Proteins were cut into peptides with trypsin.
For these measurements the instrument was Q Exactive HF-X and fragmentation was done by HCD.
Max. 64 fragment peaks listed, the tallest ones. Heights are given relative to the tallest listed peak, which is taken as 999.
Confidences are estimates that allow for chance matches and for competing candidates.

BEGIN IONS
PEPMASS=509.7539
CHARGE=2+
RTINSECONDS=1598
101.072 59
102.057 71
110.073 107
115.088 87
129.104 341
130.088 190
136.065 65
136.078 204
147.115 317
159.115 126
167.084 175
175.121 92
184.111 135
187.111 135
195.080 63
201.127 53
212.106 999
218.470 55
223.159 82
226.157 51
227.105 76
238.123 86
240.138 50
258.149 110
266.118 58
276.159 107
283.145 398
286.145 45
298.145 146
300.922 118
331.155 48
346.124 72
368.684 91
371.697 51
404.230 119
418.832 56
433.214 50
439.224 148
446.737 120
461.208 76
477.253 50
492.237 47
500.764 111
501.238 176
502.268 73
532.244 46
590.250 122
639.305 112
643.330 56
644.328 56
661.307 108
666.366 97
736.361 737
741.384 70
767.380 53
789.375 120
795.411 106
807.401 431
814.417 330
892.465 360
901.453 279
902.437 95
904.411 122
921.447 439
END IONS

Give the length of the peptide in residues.
It has 9 residues.

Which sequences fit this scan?
PNAPEAYEK, almost certain

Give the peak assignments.
102.057: Imm-E
129.104: y1-18
130.088: y1-17
136.078: Imm-Y
147.115: y1
184.111: a2
195.080: b2-17
212.106: b2
227.105: int(PE)
258.149: y2-18
266.118: b3-17
276.159: y2
283.145: b3
298.145: int(APE)
368.684: y6^2+
439.224: y3
461.208: int(PEAY)
501.238: precursor-17^2+
639.305: y5
736.361: y6
807.401: y7
904.411: y8-17
921.447: y8

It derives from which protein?
Glucose-6-phosphate 1-dehydrogenase (zwf, A0A1D2LZM3, Brochothrix thermosphacta), residues 413 to 421.